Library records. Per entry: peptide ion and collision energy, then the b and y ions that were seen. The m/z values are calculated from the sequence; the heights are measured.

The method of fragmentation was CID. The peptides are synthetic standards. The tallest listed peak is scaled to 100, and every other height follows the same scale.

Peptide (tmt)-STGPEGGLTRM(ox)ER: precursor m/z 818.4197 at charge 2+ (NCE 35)
[701.367 75] <b_5>
[708.346 100] <y_5>
[731.364 25] <b_12++>
[935.473 50] <y_8>
[1461.720 25] <b_12>

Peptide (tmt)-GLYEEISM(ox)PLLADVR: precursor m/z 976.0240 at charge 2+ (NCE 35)
[692.382 33] <b_4>
[783.472 67] <y_7>
[821.424 67] <b_5>
[934.508 100] <b_6>
[1021.540 33] <b_7>
[1168.576 33] <b_8>
[1677.861 67] <b_13>

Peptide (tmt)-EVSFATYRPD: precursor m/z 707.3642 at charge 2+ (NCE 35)
[231.098 5] <y_2>
[359.213 16] <b_1>
[361.677 2] <y_6++>
[387.199 2] <y_3>
[435.211 2] <y_7++>
[458.281 11] <b_2>
[478.727 2] <y_8++>
[528.261 5] <y_9++>
[545.313 10] <b_3>
[550.262 18] <y_4>
[592.319 100] <b_8++>
[640.845 35] <b_9++>
[651.310 10] <y_5>
[692.382 19] <b_4>
[722.347 6] <y_6>
[763.419 14] <b_5>
[864.466 15] <b_6>
[869.415 6] <y_7>
[956.447 22] <y_8>
[1027.530 7] <b_7>
[1055.516 14] <y_9>
[1183.631 2] <b_8>

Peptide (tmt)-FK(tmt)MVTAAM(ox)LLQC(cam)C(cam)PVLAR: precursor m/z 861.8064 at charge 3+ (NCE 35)
[246.156 3] <y_2>
[358.200 3] <y_6++>
[359.240 10] <y_3>
[367.752 2] <b_2++>
[377.239 6] <b_1>
[433.272 6] <b_3++>
[438.215 1] <y_7++>
[458.309 6] <y_4>
[482.806 12] <b_4++>
[502.244 4] <y_8++>
[533.330 13] <b_5++>
[555.361 27] <y_5>
[558.786 3] <y_9++>
[568.849 25] <b_6++>
[604.367 73] <b_7++>
[615.328 6] <y_10++>
[677.885 94] <b_8++>
[688.846 6] <y_11++>
[715.392 28] <y_6>
[724.365 2] <y_12++>
[734.497 100] <b_2>
[759.883 21] <y_13++>
[790.969 81] <b_10++>
[810.407 9] <y_14++>
[854.998 1] <b_11++>
[865.537 2] <b_3>
[875.423 49] <y_7>
[925.461 4] <y_16++>
[935.014 18] <b_12++>
[964.605 6] <b_4>
[1003.481 64] <y_8>
[1015.029 21] <b_13++>
[1063.555 4] <b_14++>
[1065.653 7] <b_5>
[1104.090 8] <y_17++>
[1113.090 21] <b_15++>
[1116.565 36] <y_9>
[1136.690 10] <b_6>
[1169.632 23] <b_16++>
[1205.150 10] <b_17++>
[1207.727 10] <b_7>
[1229.649 16] <y_10>
[1354.763 3] <b_8>
[1376.685 11] <y_11>
[1447.722 2] <y_12>
[1467.847 2] <b_9>
[1580.931 2] <b_10>
[1619.807 2] <y_14>

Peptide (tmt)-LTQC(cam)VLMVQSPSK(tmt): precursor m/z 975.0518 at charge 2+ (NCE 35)
[343.254 13] <b_1>
[376.276 28] <y_1>
[444.302 12] <b_2>
[463.308 8] <y_2>
[559.826 4] <y_8++>
[560.361 78] <y_3>
[572.361 17] <b_3>
[647.393 67] <y_4>
[689.375 3] <y_10++>
[732.391 36] <b_4>
[753.404 3] <y_11++>
[775.451 48] <y_5>
[803.928 18] <y_12++>
[831.460 54] <b_5>
[874.520 65] <y_6>
[944.544 100] <b_6>
[1005.560 49] <y_7>
[1075.584 73] <b_7>
[1118.644 40] <y_8>
[1174.653 67] <b_8>
[1217.713 18] <y_9>
[1302.711 38] <b_9>
[1377.743 15] <y_10>
[1389.743 24] <b_10>
[1505.802 7] <y_11>
[1573.828 6] <b_12>
[1606.849 16] <y_12>

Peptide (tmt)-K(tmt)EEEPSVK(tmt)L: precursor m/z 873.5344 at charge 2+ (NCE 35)
[487.782 3] <b_4++>
[489.360 20] <y_2>
[515.803 2] <y_7++>
[579.824 4] <b_6++>
[580.324 4] <y_8++>
[587.428 18] <b_1>
[588.428 9] <y_3>
[629.358 4] <b_7++>
[675.460 3] <y_4>
[716.471 25] <b_2>
[772.513 69] <y_5>
[807.987 100] <b_8++>
[845.513 30] <b_3>
[901.556 10] <y_6>
[974.556 60] <b_4>
[1030.598 15] <y_7>
[1071.609 3] <b_5>
[1158.641 8] <b_6>
[1159.641 20] <y_8>
[1257.709 15] <b_7>

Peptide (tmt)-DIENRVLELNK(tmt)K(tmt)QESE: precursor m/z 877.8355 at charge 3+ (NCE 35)
[345.197 73] <b_1>
[429.238 20] <b_5++>
[458.281 27] <b_2>
[478.772 7] <b_6++>
[535.314 13] <b_7++>
[587.324 87] <b_3>
[599.835 40] <b_8++>
[603.858 7] <y_6++>
[656.377 13] <b_9++>
[660.880 20] <y_7++>
[701.367 20] <b_4>
[717.422 60] <y_8++>
[781.943 33] <y_9++>
[838.485 27] <y_10++>
[849.452 33] <y_5>
[857.468 27] <b_5>
[888.019 33] <y_11++>
[892.028 33] <b_11++>
[956.536 7] <b_6>
[966.070 13] <y_12++>
[1023.091 100] <y_13++>
[1069.620 20] <b_7>
[1070.656 33] <b_12++>
[1087.613 13] <y_14++>
[1134.686 7] <b_13++>
[1144.155 80] <y_15++>
[1198.663 60] <b_8>
[1206.709 20] <y_6>
[1311.747 13] <b_9>
[1320.752 20] <y_7>
[1425.790 13] <b_10>
[1433.836 33] <y_8>
[1562.879 7] <y_9>

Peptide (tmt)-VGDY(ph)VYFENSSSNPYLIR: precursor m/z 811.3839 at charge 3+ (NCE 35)
[282.679 1] <y_4++>
[288.203 13] <y_2>
[329.239 3] <b_1>
[331.205 4] <y_5++>
[386.260 3] <b_2>
[401.287 19] <y_3>
[431.743 1] <y_7++>
[475.259 3] <y_8++>
[501.287 6] <b_3>
[518.775 1] <y_9++>
[564.350 8] <y_4>
[575.796 8] <y_10++>
[640.318 13] <y_11++>
[661.403 100] <y_5>
[713.852 17] <y_12++>
[744.317 17] <b_4>
[775.446 60] <y_6>
[795.383 29] <y_13++>
[843.385 43] <b_5>
[844.918 8] <y_14++>
[862.478 34] <y_7>
[949.510 37] <y_8>
[966.432 6] <y_15++>
[1006.448 76] <b_6>
[1023.946 2] <y_16++>
[1036.542 23] <y_9>
[1052.457 4] <y_17++>
[1150.585 11] <y_10>
[1153.517 39] <b_7>
[1279.628 9] <y_11>
[1282.559 27] <b_8>
[1396.602 7] <b_9>
[1426.696 1] <y_12>
[1483.634 2] <b_10>
[1771.741 3] <b_13>

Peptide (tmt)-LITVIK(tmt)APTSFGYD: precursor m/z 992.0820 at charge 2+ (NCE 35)
[343.254 17] <b_1>
[354.130 1] <y_3>
[456.338 21] <b_2>
[557.386 14] <b_3>
[588.230 3] <y_5>
[599.420 17] <b_7++>
[607.816 3] <y_9++>
[647.947 1] <b_8++>
[656.454 16] <b_4>
[689.278 9] <y_6>
[698.471 15] <b_9++>
[713.893 5] <y_11++>
[741.987 18] <b_10++>
[764.416 4] <y_12++>
[769.539 20] <b_5>
[786.330 19] <y_7>
[815.521 37] <b_11++>
[820.958 6] <y_13++>
[844.032 49] <b_12++>
[857.368 28] <y_8>
[925.563 100] <b_13++>
[1126.796 27] <b_6>
[1197.833 27] <b_7>
[1214.625 22] <y_9>
[1294.886 1] <b_8>
[1327.710 30] <y_10>
[1395.934 3] <b_9>
[1426.778 6] <y_11>
[1482.966 2] <b_10>
[1527.826 25] <y_12>
[1640.910 6] <y_13>

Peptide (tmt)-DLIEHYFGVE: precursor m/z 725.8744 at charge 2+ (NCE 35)
[247.129 2] <y_2>
[304.150 4] <y_3>
[345.197 11] <b_1>
[419.237 55] <b_5++>
[451.219 8] <y_4>
[458.281 5] <b_2>
[500.769 73] <b_6++>
[571.365 10] <b_3>
[574.303 56] <b_7++>
[602.814 100] <b_8++>
[614.282 6] <y_5>
[652.348 77] <b_9++>
[700.408 23] <b_4>
[751.341 5] <y_6>
[837.467 31] <b_5>
[880.384 3] <y_7>
[993.468 3] <y_8>
[1000.530 26] <b_6>
[1106.552 6] <y_9>
[1147.599 1] <b_7>

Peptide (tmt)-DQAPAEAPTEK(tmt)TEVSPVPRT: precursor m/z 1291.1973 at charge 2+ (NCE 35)
[373.219 3] <y_3>
[472.288 1] <y_4>
[473.256 24] <b_2>
[544.293 34] <b_3>
[569.341 11] <y_5>
[641.346 8] <b_4>
[656.373 21] <y_6>
[671.898 1] <y_10++>
[712.383 17] <b_5>
[755.441 18] <y_7>
[798.935 3] <b_11++>
[835.470 12] <y_13++>
[841.425 79] <b_6>
[849.459 1] <b_12++>
[870.988 35] <y_14++>
[884.484 13] <y_8>
[912.462 40] <b_7>
[913.980 10] <b_13++>
[935.510 2] <y_15++>
[963.515 4] <b_14++>
[971.028 2] <y_16++>
[985.531 21] <y_9>
[1007.031 5] <b_15++>
[1009.515 5] <b_8>
[1019.555 65] <y_17++>
[1055.073 24] <y_18++>
[1105.091 7] <b_17++>
[1110.563 100] <b_9>
[1119.102 99] <y_19++>
[1231.668 35] <b_19++>
[1239.605 21] <b_10>
[1342.789 30] <y_10>
[1471.832 11] <y_11>
[1572.879 2] <y_12>
[1596.863 3] <b_11>
[1669.932 89] <y_13>
[1697.911 4] <b_12>
[1740.969 51] <y_14>
[1826.954 14] <b_13>
[1870.012 4] <y_15>
[1926.022 10] <b_14>
[1941.049 6] <y_16>

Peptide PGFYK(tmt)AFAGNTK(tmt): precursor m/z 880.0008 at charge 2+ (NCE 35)
[302.150 14] <b_3>
[376.276 38] <y_1>
[447.258 1] <b_6++>
[465.213 1] <b_4>
[477.323 25] <y_2>
[520.792 4] <b_7++>
[556.311 1] <b_8++>
[584.821 2] <b_9++>
[591.366 11] <y_3>
[648.388 100] <y_4>
[692.367 3] <b_11++>
[719.425 82] <y_5>
[729.429 64] <y_9++>
[802.964 91] <y_10++>
[822.471 81] <b_5>
[831.474 44] <y_11++>
[893.508 38] <b_6>
[937.530 93] <y_7>
[1040.577 53] <b_7>
[1111.614 49] <b_8>
[1168.635 9] <b_9>
[1282.678 19] <b_10>
[1294.788 8] <y_8>
[1383.726 11] <b_11>
[1604.920 51] <y_10>